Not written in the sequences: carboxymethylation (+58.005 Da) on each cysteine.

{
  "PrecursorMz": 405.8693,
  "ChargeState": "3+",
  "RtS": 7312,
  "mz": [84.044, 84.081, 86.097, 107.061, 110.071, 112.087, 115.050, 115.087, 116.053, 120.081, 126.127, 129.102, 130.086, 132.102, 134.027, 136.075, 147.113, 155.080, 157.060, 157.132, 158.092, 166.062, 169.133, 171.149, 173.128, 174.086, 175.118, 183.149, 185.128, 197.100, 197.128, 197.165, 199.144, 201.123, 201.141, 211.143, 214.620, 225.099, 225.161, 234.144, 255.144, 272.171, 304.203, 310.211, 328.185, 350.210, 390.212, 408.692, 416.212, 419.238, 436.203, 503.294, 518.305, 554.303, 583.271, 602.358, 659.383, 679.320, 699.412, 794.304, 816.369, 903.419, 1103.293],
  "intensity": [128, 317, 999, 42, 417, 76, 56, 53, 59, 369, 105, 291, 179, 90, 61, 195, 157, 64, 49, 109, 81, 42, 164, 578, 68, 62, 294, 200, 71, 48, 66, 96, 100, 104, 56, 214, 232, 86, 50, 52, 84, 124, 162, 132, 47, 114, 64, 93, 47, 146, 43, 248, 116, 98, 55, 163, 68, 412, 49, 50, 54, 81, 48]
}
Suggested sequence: VVNSHCVFPR (99%)
Calculated mass: 1214.5866 Da
Intensity explained: 34%
Bonds covered: 8 of 9
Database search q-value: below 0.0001
Neutral mass: 1214.586 Da
Order taken from the database: none
What each peak is: a2 (171.15), Imm-H (110.07), y5 (679.32), Imm-F (120.08), y1 (175.12), y3 (419.24), y2 (272.17), y4 (518.31), b2 (199.14), y6++ (408.69), y2-NH3 (255.14), y1-NH3 (158.09), y7 (903.42), Imm-R-NH3 (112.09), y6 (816.37)

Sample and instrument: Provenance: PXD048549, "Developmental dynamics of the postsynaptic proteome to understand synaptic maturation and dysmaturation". Species listed for the study: Callithrix jacchus and Mus musculus. The study tracks how the protein composition of the postsynaptic density changes during brain development in mice (2 to 12 weeks) and common marmosets (0 to 24 months) using label-free proteomics of purified postsynaptic density fractions. This dataset holds a single marmoset brain run, so it supports no within-dataset comparison. Sample conditions: health: normal; time: adult; extract: postsynaptic density fraction. Peptides were generated by digestion with trypsin. The spectra come from Q Exactive HF-X, and fragmentation was by HCD.